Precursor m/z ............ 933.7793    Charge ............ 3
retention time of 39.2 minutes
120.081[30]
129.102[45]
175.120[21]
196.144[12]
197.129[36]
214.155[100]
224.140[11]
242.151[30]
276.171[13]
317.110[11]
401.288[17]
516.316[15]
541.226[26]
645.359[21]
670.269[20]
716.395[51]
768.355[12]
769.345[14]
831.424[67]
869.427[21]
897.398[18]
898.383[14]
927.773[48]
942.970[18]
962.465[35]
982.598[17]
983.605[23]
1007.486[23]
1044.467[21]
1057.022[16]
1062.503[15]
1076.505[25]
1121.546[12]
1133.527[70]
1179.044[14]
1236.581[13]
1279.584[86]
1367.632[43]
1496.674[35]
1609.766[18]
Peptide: QISNDEVEFKIESFGNMDAEDIIR - 0.99
Chemical formula: C120H187N31O44S
Theoretical neutral mass: 2798.3069 Da
Share of listed intensity explained: 85%
Protein: DNA-directed RNA polymerase subunit Rpo3 (rpoD, Q6LXM8)
Protein's organism: Methanococcus maripaludis
Assigned peaks: {"F immonium": 120.081, "y(1)": 175.120, "a(2)": 214.155, "b(2)-H2O": 224.140, "b(2)": 242.151, "int FK": 276.171, "int SND": 317.110, "y(3)": 401.288, "y(4)": 516.316, "b(5)-NH3": 541.226, "y(5)": 645.359, "b(6)-NH3": 670.269, "y(6)": 716.395, "b(7)-H2O": 768.355, "b(7)-NH3": 769.345, "y(7)": 831.424, "y(15)++": 869.427, "b(8)-H2O": 897.398, "b(8)-NH3": 898.383, "precursor-H2O+++": 927.773, "y(16)++": 942.970, "y(8)": 962.465, "y(17)++": 1007.486, "b(9)-H2O": 1044.467, "y(18)++": 1057.022, "y(9)": 1076.505, "y(19)++": 1121.546, "y(10)": 1133.527, "y(22)++": 1279.584, "y(12)": 1367.632, "y(13)": 1496.674, "y(14)": 1609.766}

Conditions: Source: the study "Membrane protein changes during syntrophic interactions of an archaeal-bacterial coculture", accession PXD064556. Organisms in this study: Nitratidesulfovibrio vulgaris str. Hildenborough and Methanococcus maripaludis S2. Recorded for this sample: treatment: monoculture; material: whole cells; medium: CCMA medium, anaerobic, 37 °C; time: stationary phase. Cleaved with trypsin. Fragment spectra were generated by HCD and measured on Orbitrap Exploris 480.